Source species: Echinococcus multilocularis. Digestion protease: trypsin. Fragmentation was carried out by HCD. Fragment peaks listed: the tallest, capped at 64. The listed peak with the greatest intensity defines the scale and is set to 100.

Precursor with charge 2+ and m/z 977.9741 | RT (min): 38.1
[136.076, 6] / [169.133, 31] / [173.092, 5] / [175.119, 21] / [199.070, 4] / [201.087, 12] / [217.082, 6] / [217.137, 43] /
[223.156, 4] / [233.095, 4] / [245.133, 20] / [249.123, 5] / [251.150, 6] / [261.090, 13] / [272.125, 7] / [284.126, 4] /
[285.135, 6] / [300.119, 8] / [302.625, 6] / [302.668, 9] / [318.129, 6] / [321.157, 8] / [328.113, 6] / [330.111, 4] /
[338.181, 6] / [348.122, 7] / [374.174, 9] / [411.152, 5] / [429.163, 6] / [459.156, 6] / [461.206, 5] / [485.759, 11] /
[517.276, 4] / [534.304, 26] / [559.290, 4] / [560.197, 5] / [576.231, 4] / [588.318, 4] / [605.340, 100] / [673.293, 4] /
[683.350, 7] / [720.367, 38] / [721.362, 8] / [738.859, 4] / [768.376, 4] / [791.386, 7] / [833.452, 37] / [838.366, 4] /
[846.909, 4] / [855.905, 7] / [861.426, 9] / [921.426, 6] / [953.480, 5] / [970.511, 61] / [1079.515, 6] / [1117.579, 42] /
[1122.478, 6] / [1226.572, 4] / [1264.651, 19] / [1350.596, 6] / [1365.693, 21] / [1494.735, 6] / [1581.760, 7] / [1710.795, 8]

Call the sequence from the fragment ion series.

The neutral mass of the precursor (m/z 977.9741, 2+) is 1953.934 Da.

y ladder, read from the C-terminal end, beginning with water plus a proton (19.018):
y1 175.119: +156.101 = R
y2 338.181: +163.062 = Y
y4 534.304: +196.123 = possibly P + V
y5 605.340: +71.036 = A
y6 720.367: +115.027 = D
y7 833.452: +113.085 = L/I
y8 970.511: +137.059 = H
y9 1117.579: +147.068 = F
y10 1264.651: +147.072 = F
y11 1365.693: +101.042 = T
y12 1494.735: +129.042 = E
y13 1581.760: +87.025 = S
y14 1710.795: +129.035 = E
From the final y ion to the full peptide (MH+): 244.15 = unidentified residues

b series, reading in from the N-terminus, initial value a proton (1.007):
b2 245.133: +244.126 = possibly F + P, or L/I + M
b3 374.174: +129.041 = E
b4 461.206: +87.032 = S
b(n) 838.366: +377.160 = unidentified residues
b(n) 1122.478: +284.112 = possibly F + H, or H + M(+15.99)
b(n) 1350.596: +228.118 = possibly D + L/I, or E + V

What the steps support is [gap 244.126]ESETFFHLDA[gap 196.123]YR; they leave the rest open. I and L are not distinguished.

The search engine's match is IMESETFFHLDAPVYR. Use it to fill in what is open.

244.126 Da is IM, whose residues add up to 244.125.
196.123 Da is PV, whose residues add up to 196.121.
The whole peptide comes to 1953.929 Da, against 1953.934 measured.

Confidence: near certain
Fragment annotation:
- y1, 175.119
- y2, 338.181
- y4, 534.304
- y5, 605.340
- y6, 720.367
- y7, 833.452
- y8, 970.511
- y8^2+, 485.759
- y9, 1117.579
- y9^2+, 559.290
- y10, 1264.651
- y11, 1365.693
- y11^2+, 683.350
- y12, 1494.735
- y13, 1581.760
- y13^2+, 791.386
- y14, 1710.795
- y14^2+, 855.905
- y15^2+, 921.426
- b2, 245.133
- b3, 374.174
- b4, 461.206
- b7, 838.366
- b9, 1122.478
- b11, 1350.596
- y2-NH3, 321.157
- y4-NH3, 517.276
- y5-NH3, 588.318
- y8-NH3, 953.480
- y12-H2O^2+, 738.859
- y14-H2O^2+, 846.909
- b6-H2O, 673.293
- a2, 217.137
- int. ES-H2O, 199.070
- int. ES, 217.082
- int. HL-CO, 223.156
- int. ME-CO, 233.095
- int. TF, 249.123
- int. HL, 251.150
- int. ME, 261.090
- int. DAP, 284.126
- int. FH, 285.135
- int. SET-H2O, 300.119
- int. SET, 318.129
- int. MES-H2O, 330.111
- int. MES, 348.122
- Y immonium, 136.076